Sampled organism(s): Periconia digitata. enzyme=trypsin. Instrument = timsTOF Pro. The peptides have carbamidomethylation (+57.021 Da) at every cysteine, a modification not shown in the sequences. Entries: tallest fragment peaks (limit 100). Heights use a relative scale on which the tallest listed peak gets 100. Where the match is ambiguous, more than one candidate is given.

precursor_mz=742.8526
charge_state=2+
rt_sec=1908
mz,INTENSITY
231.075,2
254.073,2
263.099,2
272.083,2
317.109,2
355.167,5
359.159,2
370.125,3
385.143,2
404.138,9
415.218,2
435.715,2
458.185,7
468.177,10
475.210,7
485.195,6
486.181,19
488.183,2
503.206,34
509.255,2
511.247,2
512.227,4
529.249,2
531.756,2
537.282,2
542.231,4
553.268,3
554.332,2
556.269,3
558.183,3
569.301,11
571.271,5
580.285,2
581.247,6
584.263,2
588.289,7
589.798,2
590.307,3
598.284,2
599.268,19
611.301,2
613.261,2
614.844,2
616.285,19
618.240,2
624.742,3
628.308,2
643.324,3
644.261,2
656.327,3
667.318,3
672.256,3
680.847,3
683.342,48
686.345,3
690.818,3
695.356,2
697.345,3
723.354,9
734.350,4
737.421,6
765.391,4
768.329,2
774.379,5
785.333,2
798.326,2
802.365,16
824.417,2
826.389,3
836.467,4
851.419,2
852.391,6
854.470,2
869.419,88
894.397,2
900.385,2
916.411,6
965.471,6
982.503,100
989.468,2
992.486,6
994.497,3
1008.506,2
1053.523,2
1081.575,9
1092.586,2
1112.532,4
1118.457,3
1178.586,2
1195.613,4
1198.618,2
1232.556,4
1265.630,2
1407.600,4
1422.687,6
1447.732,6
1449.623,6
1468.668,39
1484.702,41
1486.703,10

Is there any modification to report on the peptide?
No modifications to list.

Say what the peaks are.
[(982.503, "y(8)+"), (869.419, "y(7)+"), (683.342, "y(6)+"), (1484.702, "precursor+"), (503.206, "b(5)+"), (599.268, "b(6)-NH3+"), (616.285, "b(6)+"), (486.181, "b(5)-NH3+"), (802.365, "b(7)+"), (569.301, "y(5)+"), (404.138, "b(4)+"), (1081.575, "y(9)+"), (475.210, "a(5)+"), (916.411, "b(8)+"), (485.195, "b(5)-H2O+"), (965.471, "y(8)-NH3+"), (852.391, "y(7)-NH3+"), (355.167, "y(3)+"), (1195.613, "y(10)+"), (1112.532, "b(10)-H2O+"), (690.818, "y(12)-NH3++"), (272.083, "b(3)-H2O+"), (785.333, "b(7)-NH3+"), (598.284, "b(6)-H2O+"), (317.109, "internal SDN"), (589.798, "y(10)-NH3++"), (1178.586, "y(10)-NH3+")]

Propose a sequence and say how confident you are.
SSDNVLWNTLHAQ - 0.99